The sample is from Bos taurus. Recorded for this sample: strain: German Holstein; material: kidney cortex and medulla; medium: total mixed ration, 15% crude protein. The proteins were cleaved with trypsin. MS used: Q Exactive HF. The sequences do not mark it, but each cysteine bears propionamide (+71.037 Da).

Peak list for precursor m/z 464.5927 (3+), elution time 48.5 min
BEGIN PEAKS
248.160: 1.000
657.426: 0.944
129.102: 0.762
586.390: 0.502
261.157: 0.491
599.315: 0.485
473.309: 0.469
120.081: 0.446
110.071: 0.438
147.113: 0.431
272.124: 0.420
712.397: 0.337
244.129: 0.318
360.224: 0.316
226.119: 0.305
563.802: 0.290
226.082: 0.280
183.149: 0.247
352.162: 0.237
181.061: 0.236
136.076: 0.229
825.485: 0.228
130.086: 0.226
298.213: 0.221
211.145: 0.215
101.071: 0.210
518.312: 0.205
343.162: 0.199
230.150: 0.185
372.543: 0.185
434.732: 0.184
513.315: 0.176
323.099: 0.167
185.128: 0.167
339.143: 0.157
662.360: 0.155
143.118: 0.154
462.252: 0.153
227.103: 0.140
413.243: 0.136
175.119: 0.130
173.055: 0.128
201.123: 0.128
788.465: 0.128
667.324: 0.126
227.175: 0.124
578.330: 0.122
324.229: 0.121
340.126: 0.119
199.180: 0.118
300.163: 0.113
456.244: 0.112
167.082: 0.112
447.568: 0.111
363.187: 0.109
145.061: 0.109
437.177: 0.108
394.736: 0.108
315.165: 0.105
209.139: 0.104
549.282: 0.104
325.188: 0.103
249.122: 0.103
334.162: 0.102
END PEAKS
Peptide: QNNPLLIHVDTK [0.99]
Mods: none
Monoisotopic mass: 1390.7569 Da
Share of listed intensity explained: 43%
Bonds covered: 8 of 11
Source protein: Prolyl endopeptidase (PREP, Q9XTA2)
Stretches of unproven order: Q1-N3, P4-L5
Annotated peaks: a1 = 101.07, immonium H = 110.07, y1-H2O = 129.10, y1-NH3 = 130.09, y1 = 147.11, b2-NH3 = 226.08, y2-H2O = 230.15, y2 = 248.16, y5^2 = 300.16, internal-PLL = 324.23, internal-NPL = 325.19, b3-H2O = 339.14, b3-NH3 = 340.13, internal-HVD = 352.16, y3 = 363.19, y7^2 = 413.24, b4-NH3 = 437.18, y4 = 462.25, y9^2 = 518.31, b5-H2O = 549.28, b10-H2O^2 = 563.80, y5 = 599.32, b6-H2O = 662.36, y6 = 712.40, y7 = 825.49